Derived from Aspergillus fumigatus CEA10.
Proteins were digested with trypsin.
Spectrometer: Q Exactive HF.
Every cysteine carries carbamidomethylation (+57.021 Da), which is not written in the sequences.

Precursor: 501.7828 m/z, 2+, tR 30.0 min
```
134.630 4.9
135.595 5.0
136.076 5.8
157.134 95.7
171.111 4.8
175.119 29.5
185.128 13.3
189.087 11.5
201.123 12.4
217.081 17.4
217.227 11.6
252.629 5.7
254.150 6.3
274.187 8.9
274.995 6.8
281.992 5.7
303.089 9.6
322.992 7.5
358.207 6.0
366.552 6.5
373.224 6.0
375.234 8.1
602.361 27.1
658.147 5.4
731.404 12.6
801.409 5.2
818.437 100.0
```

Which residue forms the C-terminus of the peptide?
R = arginine.

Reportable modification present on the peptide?
None to report.

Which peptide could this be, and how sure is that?
AISEVQTVR
Reliability: 0.99

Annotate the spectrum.
157.13 -> a2; 175.12 -> y1; 185.13 -> b2; 189.09 -> internal-SE-CO; 201.12 -> internal-IS; 217.08 -> internal-SE; 254.15 -> b3-H2O; 274.19 -> y2; 358.21 -> y3-NH3; 375.23 -> y3; 602.36 -> y5; 731.40 -> y6; 801.41 -> y7-NH3; 818.44 -> y7

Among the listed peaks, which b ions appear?
b2.

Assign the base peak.
The annotation at m/z 818.437 is y7, which stands for the last 7 residues (SEVQTVR), charge 1+.